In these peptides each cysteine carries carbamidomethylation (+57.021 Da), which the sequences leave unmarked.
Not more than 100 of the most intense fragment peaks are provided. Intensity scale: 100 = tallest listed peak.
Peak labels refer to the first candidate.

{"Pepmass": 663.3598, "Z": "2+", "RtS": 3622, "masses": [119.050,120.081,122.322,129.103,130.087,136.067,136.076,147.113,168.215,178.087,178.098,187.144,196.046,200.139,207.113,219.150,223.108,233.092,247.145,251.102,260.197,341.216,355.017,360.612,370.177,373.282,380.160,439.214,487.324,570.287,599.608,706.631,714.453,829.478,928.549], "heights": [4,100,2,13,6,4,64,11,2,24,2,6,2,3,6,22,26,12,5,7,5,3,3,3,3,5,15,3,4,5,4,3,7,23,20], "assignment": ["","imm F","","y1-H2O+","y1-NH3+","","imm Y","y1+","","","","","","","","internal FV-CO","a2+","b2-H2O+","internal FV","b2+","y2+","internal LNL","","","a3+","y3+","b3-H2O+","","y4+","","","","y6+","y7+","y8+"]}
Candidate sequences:
- YSFVDNLNLLK (confidence 99%)
PTMs: none
Molecular formula: C62H96N14O18
Theoretical neutral mass: 1324.7027 Da
Share of listed intensity explained: 82%
Backbone bonds with an ion: 8 of 10
Protein's organism: Homo sapiens
Order taken from the database: Y1-S2, N6-L7

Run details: The specimen is from Homo sapiens. Fragment ions were generated by HCD.